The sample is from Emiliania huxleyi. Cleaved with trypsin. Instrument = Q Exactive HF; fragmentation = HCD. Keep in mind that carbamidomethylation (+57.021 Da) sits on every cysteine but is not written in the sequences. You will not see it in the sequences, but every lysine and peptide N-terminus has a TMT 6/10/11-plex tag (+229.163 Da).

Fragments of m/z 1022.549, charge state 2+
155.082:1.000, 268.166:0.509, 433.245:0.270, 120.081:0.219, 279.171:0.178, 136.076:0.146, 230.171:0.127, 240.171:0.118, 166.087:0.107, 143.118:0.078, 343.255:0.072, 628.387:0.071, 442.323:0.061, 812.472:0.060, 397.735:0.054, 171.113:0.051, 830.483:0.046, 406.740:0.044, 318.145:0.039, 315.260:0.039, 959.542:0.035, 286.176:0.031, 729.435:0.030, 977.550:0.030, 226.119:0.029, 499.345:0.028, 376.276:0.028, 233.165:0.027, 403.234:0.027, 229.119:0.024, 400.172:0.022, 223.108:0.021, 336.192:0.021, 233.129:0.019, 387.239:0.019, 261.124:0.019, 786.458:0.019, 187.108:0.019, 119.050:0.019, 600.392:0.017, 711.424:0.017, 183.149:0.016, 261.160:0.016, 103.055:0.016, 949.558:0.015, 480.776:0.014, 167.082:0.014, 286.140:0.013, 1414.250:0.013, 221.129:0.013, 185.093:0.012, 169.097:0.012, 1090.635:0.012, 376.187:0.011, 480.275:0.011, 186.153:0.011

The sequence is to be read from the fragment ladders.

Precursor at m/z 1022.549 and 2+, hence neutral mass 2043.083 Da.

We read the y series from the C-terminus, starting from water plus a proton (19.018):
y1 166.087: +147.069 = F
y2 279.171: +113.084 = L/I
y3 336.192: +57.021 = G
y4 433.245: +97.053 = P
Beyond the last y ion, up to the whole peptide (MH+): 1610.85 = a gap that this step does not resolve

b-ion series, N-terminus onward, starting at 1.007 (a proton):
b1 343.255: +342.248 = L/I with the terminal +229.16
b2 442.323: +99.068 = V
b3 499.345: +57.022 = G
b4 628.387: +129.042 = E
b5 729.435: +101.048 = T
b6 830.483: +101.048 = T
b7 977.550: +147.067 = F
b8 1090.635: +113.085 = L/I

Across the two ladders, b 1090.635 to the complement of y 433.245: 521.22 = a gap that this step does not resolve

These steps get as far as LVGETTFL<gap 521.22>PGLF, leaving the gaps open. Any L could be I.

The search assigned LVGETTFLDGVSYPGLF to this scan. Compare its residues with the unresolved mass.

521.22: DGVSY, 521.212 by calculation
The peptide's calculated mass is 2043.077 Da.

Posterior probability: 99%
Peaks accounted for: 268.17 (int(PGL)) | 433.25 (y4) | 120.08 (Imm-F) | 279.17 (y2) | 136.08 (Imm-Y) | 230.17 (intact tag) | 166.09 (y1) | 343.26 (b1) | 628.39 (b4) | 442.32 (b2) | 812.47 (b6-H2O) | 830.48 (b6) | 318.15 (int(YPG)) | 315.26 (a1) | 959.54 (b7-H2O) | 729.44 (b5) | 977.55 (b7) | 499.35 (b3) | 336.19 (y3) | 600.39 (a4) | 711.42 (b5-H2O) | 261.16 (y2-H2O) | 949.56 (a7) | 286.14 (int(VGE)) | 1090.64 (b8) | 376.19 (int(FLD))